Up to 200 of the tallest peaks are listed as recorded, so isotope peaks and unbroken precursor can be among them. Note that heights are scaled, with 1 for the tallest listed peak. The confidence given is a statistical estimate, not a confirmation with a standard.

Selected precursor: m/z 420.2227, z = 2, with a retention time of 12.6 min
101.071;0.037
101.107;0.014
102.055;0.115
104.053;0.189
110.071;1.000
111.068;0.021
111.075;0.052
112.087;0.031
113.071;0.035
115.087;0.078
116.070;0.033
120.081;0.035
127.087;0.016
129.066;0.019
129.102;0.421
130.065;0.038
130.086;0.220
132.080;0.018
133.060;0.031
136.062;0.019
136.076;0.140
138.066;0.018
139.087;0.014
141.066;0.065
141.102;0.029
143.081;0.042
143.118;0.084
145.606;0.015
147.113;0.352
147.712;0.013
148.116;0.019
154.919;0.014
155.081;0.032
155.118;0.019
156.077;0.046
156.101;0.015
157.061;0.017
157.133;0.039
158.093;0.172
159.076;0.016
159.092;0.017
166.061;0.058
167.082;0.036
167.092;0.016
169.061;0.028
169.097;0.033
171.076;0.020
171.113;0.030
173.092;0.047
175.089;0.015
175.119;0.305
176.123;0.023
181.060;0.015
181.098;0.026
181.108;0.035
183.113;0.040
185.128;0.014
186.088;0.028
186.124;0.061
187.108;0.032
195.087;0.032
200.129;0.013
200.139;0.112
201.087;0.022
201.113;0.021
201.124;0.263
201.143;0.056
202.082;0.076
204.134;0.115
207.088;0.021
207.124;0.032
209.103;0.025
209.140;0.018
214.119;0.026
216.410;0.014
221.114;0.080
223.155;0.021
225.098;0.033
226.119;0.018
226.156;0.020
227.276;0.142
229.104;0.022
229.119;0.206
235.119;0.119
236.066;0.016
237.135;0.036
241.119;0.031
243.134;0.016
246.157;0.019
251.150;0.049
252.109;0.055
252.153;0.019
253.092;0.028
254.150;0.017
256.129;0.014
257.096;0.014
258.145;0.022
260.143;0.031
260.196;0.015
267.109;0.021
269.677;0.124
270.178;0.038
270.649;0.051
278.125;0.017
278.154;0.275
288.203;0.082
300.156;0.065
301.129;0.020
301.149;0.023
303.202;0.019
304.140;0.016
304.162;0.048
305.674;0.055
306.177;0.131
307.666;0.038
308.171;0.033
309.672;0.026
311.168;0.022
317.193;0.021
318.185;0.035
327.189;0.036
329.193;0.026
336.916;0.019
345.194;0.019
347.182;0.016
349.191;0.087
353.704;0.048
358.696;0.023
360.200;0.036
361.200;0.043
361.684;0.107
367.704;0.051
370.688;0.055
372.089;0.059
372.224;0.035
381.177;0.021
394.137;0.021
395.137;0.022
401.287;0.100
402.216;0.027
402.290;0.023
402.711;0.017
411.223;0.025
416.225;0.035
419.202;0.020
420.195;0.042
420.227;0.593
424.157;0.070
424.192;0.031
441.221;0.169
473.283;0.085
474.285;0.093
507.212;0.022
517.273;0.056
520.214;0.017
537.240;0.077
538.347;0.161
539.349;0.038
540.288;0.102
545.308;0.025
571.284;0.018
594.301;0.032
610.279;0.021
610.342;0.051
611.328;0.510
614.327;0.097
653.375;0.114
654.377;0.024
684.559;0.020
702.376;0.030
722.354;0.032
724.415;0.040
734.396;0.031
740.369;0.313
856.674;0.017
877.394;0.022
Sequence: VEAVHER
Estimated confidence: confident
Other candidates: -
Calculated monoisotopic mass: 838.4297 Da
Peak labels: y1 = 175.119; y2 = 304.162; y3 = 441.221; y4 = 540.288; y4++ = 270.649; y5 = 611.328; y6 = 740.369; y6++ = 370.688; b2 = 229.119; b3 = 300.156; y1-NH3 = 158.093; y3-NH3 = 424.192; y5-NH3 = 594.301; y6-H2O = 722.354; y6-H2O++ = 361.684; a2 = 201.124; AVH internal = 308.171; Imm-E = 102.055; Imm-H = 110.071; Imm-R-NH3 = 112.087; Imm-H 13C = 111.075; y1 13C = 176.123

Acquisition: Cleaved with trypsin. Dissociation method: HCD.